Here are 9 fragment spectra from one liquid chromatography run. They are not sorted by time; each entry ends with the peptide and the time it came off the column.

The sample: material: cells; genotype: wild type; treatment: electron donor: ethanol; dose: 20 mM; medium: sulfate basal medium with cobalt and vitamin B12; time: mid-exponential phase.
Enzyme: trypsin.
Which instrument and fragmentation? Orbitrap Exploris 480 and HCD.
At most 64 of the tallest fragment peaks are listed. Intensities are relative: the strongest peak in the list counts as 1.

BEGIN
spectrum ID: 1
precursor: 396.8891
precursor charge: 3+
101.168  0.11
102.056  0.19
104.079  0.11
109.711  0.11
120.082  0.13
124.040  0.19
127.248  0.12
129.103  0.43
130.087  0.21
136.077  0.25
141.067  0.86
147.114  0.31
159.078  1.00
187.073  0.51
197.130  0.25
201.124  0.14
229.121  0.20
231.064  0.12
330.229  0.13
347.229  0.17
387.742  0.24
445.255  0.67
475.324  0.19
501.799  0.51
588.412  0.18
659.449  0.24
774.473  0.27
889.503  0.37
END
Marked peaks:
| m/z | ion |
|---|---|
| 147.114 | y1 +K |
| 347.229 | y3 +TV |
| 475.324 | y4 +K |
| 588.412 | y5 +L |
| 659.449 | y6 +A |
| 330.229 | y6²⁺ |
| 774.473 | y7 +D |
| 387.742 | y7²⁺ |
| 889.503 | y8 +D |
| 445.255 | y8²⁺ |
| 501.799 | y9²⁺ +L |
| 187.073 | b2 +GE |
| 129.103 | y1-H2O |
| 130.087 | y1-NH3 |
| 159.078 | a2 |
| 201.124 | TV internal |
| 229.121 | LD internal |
| 231.064 | DD internal |
| 102.056 | E immonium |
First choice: GELDDALKTVK
Confidence in the match: 99%
Could also be: none in contention
tR = 21.5 min

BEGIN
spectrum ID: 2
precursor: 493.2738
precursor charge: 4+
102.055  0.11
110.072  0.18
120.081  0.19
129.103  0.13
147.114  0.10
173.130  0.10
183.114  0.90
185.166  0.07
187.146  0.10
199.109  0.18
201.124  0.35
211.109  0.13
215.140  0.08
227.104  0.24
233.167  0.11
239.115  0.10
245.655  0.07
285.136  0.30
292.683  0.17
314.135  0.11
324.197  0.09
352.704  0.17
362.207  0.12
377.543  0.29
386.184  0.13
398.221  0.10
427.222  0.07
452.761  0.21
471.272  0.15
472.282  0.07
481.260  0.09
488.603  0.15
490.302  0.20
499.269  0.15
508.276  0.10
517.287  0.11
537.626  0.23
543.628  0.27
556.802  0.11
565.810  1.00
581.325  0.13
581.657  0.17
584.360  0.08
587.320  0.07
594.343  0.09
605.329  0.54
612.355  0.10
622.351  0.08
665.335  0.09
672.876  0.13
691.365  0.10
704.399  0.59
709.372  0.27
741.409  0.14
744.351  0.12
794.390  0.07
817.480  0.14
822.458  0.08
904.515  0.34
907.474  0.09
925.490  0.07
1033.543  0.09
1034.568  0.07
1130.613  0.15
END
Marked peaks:
| m/z | ion |
|---|---|
| 147.114 | y1 +K |
| 362.207 | y3 +NT |
| 490.302 | y4 +K |
| 245.655 | y4²⁺ |
| 605.329 | y5 +D |
| 704.399 | y6 +V |
| 352.704 | y6²⁺ |
| 817.480 | y7 +L |
| 904.515 | y8 +S |
| 452.761 | y8²⁺ |
| 517.287 | y9²⁺ +E |
| 1130.613 | y10 +P |
| 565.810 | y10²⁺ |
| 377.543 | y10³⁺ |
| 622.351 | y11²⁺ +L |
| 672.876 | y12²⁺ +T |
| 741.409 | y13²⁺ +H |
| 543.628 | y14³⁺ +F |
| 581.325 | y15³⁺ +I |
| 129.103 | y1-H2O |
| 587.320 | y5-H2O |
| 508.276 | y9-H2O²⁺ |
| 556.802 | y10-H2O²⁺ |
| 211.109 | b2-H2O |
| 324.197 | b3-H2O |
| 709.372 | b6-H2O |
| 822.458 | b7-H2O |
| 102.055 | a1 |
| 201.124 | a2 |
| 187.146 | TL-CO internal |
| 199.109 | PE-CO internal |
| 215.140 | TL internal |
| 227.104 | PE internal |
| 239.115 | HT internal |
| 285.136 | FH internal |
| 314.135 | PES internal |
| 386.184 | FHT internal |
| 398.221 | IFH internal |
| 427.222 | LPES internal |
| 499.269 | IFHT internal |
| 110.072 | H immonium |
| 120.081 | F immonium |
| 581.657 | y15³⁺ iso1 |
First choice: EVIFHTLPESLVDKNTK
Confidence in the match: 99%
Could also be: none in contention
tR = 25.6 min

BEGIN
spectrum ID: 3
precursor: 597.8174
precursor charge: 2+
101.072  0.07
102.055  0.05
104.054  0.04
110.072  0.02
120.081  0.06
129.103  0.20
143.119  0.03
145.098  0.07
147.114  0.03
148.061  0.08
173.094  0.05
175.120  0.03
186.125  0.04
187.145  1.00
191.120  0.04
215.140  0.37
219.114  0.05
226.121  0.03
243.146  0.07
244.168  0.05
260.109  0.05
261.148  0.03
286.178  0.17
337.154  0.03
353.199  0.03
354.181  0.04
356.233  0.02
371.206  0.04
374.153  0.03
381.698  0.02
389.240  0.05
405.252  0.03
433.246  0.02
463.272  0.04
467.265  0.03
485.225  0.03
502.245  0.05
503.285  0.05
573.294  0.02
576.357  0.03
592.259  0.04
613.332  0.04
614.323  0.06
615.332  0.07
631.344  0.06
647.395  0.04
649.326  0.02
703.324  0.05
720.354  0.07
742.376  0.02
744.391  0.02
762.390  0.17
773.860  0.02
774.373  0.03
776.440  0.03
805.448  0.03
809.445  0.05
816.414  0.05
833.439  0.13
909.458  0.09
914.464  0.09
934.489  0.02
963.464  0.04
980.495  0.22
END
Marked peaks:
| m/z | ion |
|---|---|
| 148.061 | y1 +E |
| 261.148 | y2 +I |
| 389.240 | y3 +K |
| 503.285 | y4 +N |
| 631.344 | y5 +Q |
| 762.390 | y6 +M |
| 381.698 | y6²⁺ |
| 909.458 | y7 +F |
| 980.495 | y8 +A |
| 215.140 | b2 +TI |
| 286.178 | b3 +A |
| 433.246 | b4 +F |
| 934.489 | b8 |
| 613.332 | y5-H2O |
| 614.323 | y5-NH3 |
| 963.464 | y8-NH3 |
| 187.145 | a2 |
| 405.252 | a4 |
| 191.120 | AF-CO internal |
| 219.114 | AF internal |
| 243.146 | NK internal |
| 260.109 | MQ internal |
| 356.233 | NKI internal |
| 371.206 | QNK internal |
| 374.153 | MQN internal |
| 502.245 | MQNK internal |
| 101.072 | Q immonium |
| 102.055 | E immonium |
| 104.054 | M immonium |
| 120.081 | F immonium |
First choice: TIAFMQNKIE
Confidence in the match: 99%
Could also be: none in contention
tR = 26.1 min

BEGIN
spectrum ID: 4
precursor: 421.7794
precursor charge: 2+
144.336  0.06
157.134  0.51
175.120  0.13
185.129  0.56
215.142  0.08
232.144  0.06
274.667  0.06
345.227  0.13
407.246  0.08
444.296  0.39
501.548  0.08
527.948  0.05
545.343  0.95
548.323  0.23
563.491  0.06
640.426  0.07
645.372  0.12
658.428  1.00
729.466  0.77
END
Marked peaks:
| m/z | ion |
|---|---|
| 175.120 | y1 +R |
| 232.144 | y2 +G |
| 345.227 | y3 +L |
| 444.296 | y4 +V |
| 545.343 | y5 +T |
| 658.428 | y6 +L |
| 729.466 | y7 +A |
| 185.129 | b2 +IA |
| 157.134 | a2 |
| 215.142 | LT internal |
First choice: IALTVLGR
Confidence in the match: 99%
Could also be: none in contention
tR = 25.9 min

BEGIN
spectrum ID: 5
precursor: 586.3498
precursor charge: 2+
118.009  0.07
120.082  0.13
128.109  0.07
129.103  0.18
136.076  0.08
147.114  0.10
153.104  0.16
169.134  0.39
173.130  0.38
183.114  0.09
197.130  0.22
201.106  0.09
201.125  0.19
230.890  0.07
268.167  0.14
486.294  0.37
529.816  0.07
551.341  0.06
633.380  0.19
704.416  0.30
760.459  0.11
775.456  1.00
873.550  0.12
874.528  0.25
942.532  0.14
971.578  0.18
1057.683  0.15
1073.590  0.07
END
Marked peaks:
| m/z | ion |
|---|---|
| 633.380 | y5 |
| 704.416 | y6 +A |
| 775.456 | y7 +A |
| 874.528 | y8 +V |
| 971.578 | y9 +P |
| 486.294 | y9²⁺ |
| 201.125 | b2 +IS |
| 183.114 | b2-H2O |
| 173.130 | a2 |
| 169.134 | PV-CO internal |
| 197.130 | PV internal |
| 268.167 | PVA internal |
First choice: ISPVAAMTLLR
Confidence in the match: 99%
Could also be: none in contention
tR = 34.5 min

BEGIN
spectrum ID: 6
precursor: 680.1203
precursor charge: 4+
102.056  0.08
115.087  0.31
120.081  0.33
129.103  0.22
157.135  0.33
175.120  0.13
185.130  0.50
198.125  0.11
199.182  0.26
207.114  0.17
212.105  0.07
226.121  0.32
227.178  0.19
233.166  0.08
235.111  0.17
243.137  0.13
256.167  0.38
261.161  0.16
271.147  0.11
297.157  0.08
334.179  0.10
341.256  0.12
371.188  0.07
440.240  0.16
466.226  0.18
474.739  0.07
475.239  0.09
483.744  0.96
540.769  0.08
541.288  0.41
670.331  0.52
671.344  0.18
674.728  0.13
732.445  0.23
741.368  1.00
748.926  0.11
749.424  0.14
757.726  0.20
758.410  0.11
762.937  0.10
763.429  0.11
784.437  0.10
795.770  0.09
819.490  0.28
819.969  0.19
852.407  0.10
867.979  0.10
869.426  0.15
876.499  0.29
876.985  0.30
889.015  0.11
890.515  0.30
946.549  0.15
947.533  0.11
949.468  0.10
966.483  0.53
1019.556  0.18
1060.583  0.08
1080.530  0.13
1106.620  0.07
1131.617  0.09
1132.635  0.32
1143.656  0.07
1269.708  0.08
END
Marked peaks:
| m/z | ion |
|---|---|
| 175.120 | y1 +R |
| 440.240 | y4 +GHA |
| 541.288 | y5 +T |
| 271.147 | y5²⁺ |
| 670.331 | y6 +E |
| 741.368 | y7 +A |
| 371.188 | y7²⁺ |
| 869.426 | y8 +Q |
| 966.483 | y9 +P |
| 483.744 | y9²⁺ |
| 1080.530 | y10 +N |
| 540.769 | y10²⁺ |
| 185.130 | b2 +LA |
| 256.167 | b3 +A |
| 762.937 | b13²⁺ |
| 876.499 | b15²⁺ +LN |
| 852.407 | y8-NH3 |
| 474.739 | y9-H2O²⁺ |
| 867.979 | b15-NH3²⁺ |
| 157.135 | a2 |
| 198.125 | PQ-CO internal |
| 207.114 | FS-CO internal |
| 212.105 | NP internal |
| 226.121 | PQ internal |
| 233.166 | FL-CO internal |
| 235.111 | FS internal |
| 243.137 | LE internal |
| 261.161 | FL internal |
| 297.157 | PQA internal |
| 102.056 | E immonium |
| 120.081 | F immonium |
First choice: LAALEKEKFLFSFLNPQAETGHAR
Confidence in the match: 99%
Could also be: none in contention
tR = 34.1 min

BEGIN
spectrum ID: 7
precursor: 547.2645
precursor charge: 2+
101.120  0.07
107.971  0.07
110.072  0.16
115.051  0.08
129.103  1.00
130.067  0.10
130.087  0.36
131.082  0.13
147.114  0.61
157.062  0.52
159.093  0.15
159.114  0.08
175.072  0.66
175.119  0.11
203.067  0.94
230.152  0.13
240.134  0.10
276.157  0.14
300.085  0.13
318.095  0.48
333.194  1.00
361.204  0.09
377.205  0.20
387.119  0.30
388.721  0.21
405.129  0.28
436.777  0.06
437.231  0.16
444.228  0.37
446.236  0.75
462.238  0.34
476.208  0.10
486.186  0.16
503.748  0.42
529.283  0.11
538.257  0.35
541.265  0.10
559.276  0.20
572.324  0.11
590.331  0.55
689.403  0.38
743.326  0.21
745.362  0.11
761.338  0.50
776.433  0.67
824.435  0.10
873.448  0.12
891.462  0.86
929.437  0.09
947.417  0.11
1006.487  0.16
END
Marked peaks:
| m/z | ion |
|---|---|
| 147.114 | y1 +K |
| 333.194 | y2 +W |
| 462.238 | y3 +E |
| 590.331 | y4 +K |
| 689.403 | y5 +V |
| 776.433 | y6 +S |
| 388.721 | y6²⁺ |
| 891.462 | y7 +D |
| 446.236 | y7²⁺ |
| 1006.487 | y8 +D |
| 503.748 | y8²⁺ |
| 203.067 | b2 +SD |
| 318.095 | b3 +D |
| 405.129 | b4 +S |
| 761.338 | b7 +VKE |
| 947.417 | b8 +W |
| 129.103 | y1-H2O |
| 130.087 | y1-NH3 |
| 444.228 | y3-H2O |
| 572.324 | y4-H2O |
| 873.448 | y7-H2O |
| 437.231 | y7-H2O²⁺ |
| 300.085 | b3-H2O |
| 387.119 | b4-H2O |
| 486.186 | b5-H2O |
| 743.326 | b7-H2O |
| 175.072 | a2 |
| 538.257 | precursor-H2O²⁺ |
| 159.093 | W immonium |
First choice: SDDSVKEWK
Confidence in the match: 99%
Could also be: none in contention
tR = 10.0 min

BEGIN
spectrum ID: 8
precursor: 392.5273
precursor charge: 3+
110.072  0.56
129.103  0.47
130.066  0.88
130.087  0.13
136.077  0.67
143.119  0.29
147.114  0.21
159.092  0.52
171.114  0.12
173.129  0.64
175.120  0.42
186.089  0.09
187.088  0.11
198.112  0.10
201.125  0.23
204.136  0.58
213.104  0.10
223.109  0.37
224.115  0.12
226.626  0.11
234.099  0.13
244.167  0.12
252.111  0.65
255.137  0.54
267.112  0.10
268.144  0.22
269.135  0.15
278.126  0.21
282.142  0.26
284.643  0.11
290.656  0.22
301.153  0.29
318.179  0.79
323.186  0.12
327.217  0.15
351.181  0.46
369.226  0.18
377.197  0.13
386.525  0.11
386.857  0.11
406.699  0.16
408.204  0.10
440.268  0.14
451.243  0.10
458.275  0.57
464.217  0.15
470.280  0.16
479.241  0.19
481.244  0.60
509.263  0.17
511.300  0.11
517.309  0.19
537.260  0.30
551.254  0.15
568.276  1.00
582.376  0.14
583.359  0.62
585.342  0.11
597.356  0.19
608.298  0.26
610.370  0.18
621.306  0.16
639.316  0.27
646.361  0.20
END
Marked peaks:
| m/z | ion |
|---|---|
| 147.114 | y1 +K |
| 204.136 | y2 +G |
| 318.179 | y3 +N |
| 481.244 | y4 +Y |
| 568.276 | y5 +S |
| 284.643 | y5²⁺ |
| 639.316 | y6 +A |
| 252.111 | b3 +GGH |
| 351.181 | b4 +V |
| 537.260 | b5 +W |
| 269.135 | b5²⁺ |
| 608.298 | b6 +A |
| 129.103 | y1-H2O |
| 130.087 | y1-NH3 |
| 301.153 | y3-NH3 |
| 464.217 | y4-NH3 |
| 551.254 | y5-NH3 |
| 621.306 | y6-H2O |
| 234.099 | b3-H2O |
| 224.115 | a3 |
| 323.186 | a4 |
| 509.263 | a5 |
| 386.525 | precursor-H2O³⁺ |
| 110.072 | H immonium |
| 136.077 | Y immonium |
| 159.092 | W immonium |
| 386.857 | precursor-H2O³⁺ iso1 |
First choice: GGHVWASYNGK
Confidence in the match: 99%
Could also be: none in contention
tR = 12.5 min

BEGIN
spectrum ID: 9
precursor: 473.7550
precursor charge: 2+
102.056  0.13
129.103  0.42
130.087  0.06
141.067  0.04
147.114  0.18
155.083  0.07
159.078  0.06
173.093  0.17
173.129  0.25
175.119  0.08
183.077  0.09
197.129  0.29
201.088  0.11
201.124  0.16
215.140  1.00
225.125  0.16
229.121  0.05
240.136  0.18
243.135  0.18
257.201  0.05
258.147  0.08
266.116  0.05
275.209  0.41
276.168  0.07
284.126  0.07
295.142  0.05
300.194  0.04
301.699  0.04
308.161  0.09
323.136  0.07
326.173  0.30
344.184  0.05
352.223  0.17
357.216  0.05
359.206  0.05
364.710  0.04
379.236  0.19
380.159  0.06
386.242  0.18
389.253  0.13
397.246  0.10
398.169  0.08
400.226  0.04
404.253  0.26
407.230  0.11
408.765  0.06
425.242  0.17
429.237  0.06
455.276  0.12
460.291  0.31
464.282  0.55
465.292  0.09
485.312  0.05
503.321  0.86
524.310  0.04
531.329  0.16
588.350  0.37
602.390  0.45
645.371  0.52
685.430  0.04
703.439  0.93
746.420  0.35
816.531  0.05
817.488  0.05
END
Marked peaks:
| m/z | ion |
|---|---|
| 175.119 | y1 +R |
| 276.168 | y2 +T |
| 389.253 | y3 +L |
| 460.291 | y4 +A |
| 531.329 | y5 +A |
| 588.350 | y6 +G |
| 645.371 | y7 +G |
| 746.420 | y8 +T |
| 201.088 | b2 +EA |
| 364.710 | y8-H2O²⁺ |
| 400.226 | y9-H2O²⁺ |
| 183.077 | b2-H2O |
| 284.126 | b3-H2O |
| 398.169 | b5-H2O |
| 102.056 | a1 |
| 173.093 | a2 |
| 357.216 | AALT internal |
First choice: EATGGAALTR
Confidence in the match: 99%
Could also be: none in contention
Probably mixed in: ELTVVEKK, charge 2, m/z 473.29; its peaks: y1 147.114, b2 243.135, y2 275.209, b3 344.184, y3 404.253, y4 503.321, y5 602.390, y6 703.439
tR = 8.2 min